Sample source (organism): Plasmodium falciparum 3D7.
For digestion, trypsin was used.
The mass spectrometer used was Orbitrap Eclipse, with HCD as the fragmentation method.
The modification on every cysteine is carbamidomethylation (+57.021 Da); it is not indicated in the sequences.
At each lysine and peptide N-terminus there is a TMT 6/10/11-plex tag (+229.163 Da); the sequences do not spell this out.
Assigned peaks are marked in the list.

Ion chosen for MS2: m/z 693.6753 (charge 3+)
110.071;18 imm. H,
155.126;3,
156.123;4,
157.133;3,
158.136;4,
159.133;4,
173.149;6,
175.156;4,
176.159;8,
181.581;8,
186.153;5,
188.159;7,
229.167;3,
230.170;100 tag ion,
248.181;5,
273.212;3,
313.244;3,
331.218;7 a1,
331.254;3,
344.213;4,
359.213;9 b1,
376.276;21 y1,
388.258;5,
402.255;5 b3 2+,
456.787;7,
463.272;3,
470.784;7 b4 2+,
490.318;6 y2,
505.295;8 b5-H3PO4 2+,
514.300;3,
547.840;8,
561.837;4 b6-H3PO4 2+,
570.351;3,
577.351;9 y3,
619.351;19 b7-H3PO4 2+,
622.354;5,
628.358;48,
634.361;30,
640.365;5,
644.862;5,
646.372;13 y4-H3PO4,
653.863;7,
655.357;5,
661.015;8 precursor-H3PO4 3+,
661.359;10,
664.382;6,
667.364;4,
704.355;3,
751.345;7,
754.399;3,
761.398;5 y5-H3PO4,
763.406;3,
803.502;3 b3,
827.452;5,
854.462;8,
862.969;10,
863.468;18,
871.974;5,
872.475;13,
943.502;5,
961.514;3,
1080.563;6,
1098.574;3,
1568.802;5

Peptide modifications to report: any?
Yep: phosphorylation on S5 and phosphorylation on S8.

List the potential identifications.
ESKHS(+79.97)LDS(+79.97)SNK (prob. 90%); alternatively ESKHS(+79.97)LDSS(+79.97)NK (prob. 5%)

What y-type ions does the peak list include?
y1, y2 and y3.

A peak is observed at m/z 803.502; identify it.
The identity of the m/z 803.502 peak is b3: the first 3 residues (ESK), charge 1+.

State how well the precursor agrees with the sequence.
theoretical_mz=693.6758; error=-0.7 ppm.